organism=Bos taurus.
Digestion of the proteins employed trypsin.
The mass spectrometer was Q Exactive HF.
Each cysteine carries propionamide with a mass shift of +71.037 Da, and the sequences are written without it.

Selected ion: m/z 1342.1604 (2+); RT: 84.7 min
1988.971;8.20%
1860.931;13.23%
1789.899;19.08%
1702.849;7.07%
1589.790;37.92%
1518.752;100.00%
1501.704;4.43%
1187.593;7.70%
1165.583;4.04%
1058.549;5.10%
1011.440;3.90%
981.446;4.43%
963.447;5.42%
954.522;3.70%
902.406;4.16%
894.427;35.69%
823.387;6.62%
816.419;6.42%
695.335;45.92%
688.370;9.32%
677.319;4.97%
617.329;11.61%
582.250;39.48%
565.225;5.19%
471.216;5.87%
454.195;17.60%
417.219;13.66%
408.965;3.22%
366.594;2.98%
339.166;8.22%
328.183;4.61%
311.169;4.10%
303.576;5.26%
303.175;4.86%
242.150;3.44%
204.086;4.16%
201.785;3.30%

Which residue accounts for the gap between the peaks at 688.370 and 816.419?
Delta = 128.049; match: glutamine (Q) (residue mass 128.059).

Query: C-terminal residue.
Arginine (R).

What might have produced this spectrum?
{"(-17.03)-QNLDQLQASLAPYAEELQATVNQR": 0.90}

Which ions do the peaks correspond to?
{"242.150": "internal-QL", "303.175": "y2+", "311.169": "a3+", "339.166": "b3+", "417.219": "y3+", "454.195": "b4+", "471.216": "internal-NLDQ", "565.225": "b5-NH3+", "582.250": "b5+", "617.329": "y5+", "677.319": "b6-H2O+", "688.370": "y6+", "695.335": "b6+", "816.419": "y7+", "823.387": "b7+", "894.427": "b8+", "963.447": "b9-H2O+", "981.446": "b9+", "1058.549": "y9+", "1165.583": "b11+", "1187.593": "y10+", "1501.704": "y13-NH3+", "1518.752": "y13+", "1589.790": "y14+", "1702.849": "y15+", "1789.899": "y16+", "1860.931": "y17+", "1988.971": "y18+"}

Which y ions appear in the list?
y2, y3, y5, y6, y7, y9, y10, y13, y14, y15, y16, y17 and y18.

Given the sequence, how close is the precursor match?
A theoretical m/z of 1342.1697 puts the error at -7.0 ppm.